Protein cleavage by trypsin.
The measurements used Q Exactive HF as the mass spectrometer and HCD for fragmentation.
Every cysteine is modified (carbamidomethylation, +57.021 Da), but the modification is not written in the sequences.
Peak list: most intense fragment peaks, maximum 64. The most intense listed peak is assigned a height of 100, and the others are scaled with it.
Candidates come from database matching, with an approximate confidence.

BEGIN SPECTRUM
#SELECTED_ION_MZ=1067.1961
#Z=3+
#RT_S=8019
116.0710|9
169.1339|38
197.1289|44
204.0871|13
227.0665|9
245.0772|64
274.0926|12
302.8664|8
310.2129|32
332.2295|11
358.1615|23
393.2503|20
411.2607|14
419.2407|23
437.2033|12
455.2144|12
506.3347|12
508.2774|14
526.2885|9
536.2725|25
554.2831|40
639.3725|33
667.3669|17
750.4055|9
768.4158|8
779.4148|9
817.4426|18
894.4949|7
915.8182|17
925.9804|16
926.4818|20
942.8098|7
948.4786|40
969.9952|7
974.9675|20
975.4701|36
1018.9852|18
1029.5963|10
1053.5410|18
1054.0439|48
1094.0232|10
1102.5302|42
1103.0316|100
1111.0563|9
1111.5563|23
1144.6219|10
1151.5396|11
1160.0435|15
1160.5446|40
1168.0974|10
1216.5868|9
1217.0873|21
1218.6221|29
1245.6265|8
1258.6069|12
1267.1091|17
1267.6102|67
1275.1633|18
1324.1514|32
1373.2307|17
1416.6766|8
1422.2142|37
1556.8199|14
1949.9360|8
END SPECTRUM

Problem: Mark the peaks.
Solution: 227.0665 = b2-H2O | 245.0772 = b2 | 310.2129 = internal LPV | 332.2295 = y3 | 358.1615 = b3 | 411.2607 = internal PVIT | 437.2033 = b4-H2O | 455.2144 = b4 | 526.2885 = a5 | 536.2725 = b5-H2O | 554.2831 = b5 | 639.3725 = a6 | 667.3669 = b6 | 750.4055 = b7-H2O | 768.4158 = b7 | 817.4426 = y7 | 925.9804 = y17-H3PO4++ | 926.4818 = y17-H3PO4++ 13C | 974.9675 = y17++ | 975.4701 = y17++ 13C | 1029.5963 = y9 | 1053.5410 = y20-H3PO4++ | 1094.0232 = y20-NH3++ | 1102.5302 = y20++ | 1103.0316 = y20++ 13C | 1111.0563 = y21-H3PO4++ | 1144.6219 = y10 | 1151.5396 = y21-NH3++ | 1160.0435 = y21++ | 1160.5446 = y21++ 13C | 1216.5868 = y22++ | 1217.0873 = y22++ 13C | 1258.6069 = y23-NH3++ | 1267.1091 = y23++ | 1556.8199 = y14

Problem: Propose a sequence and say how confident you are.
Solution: EDLPVITIDPASPQS[Phospho]PESVDLVNEELKGK
Reliability: 98%

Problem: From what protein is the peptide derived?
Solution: Sodium/hydrogen exchanger 1 (SLC9A1, P19634), residues 712 to 740.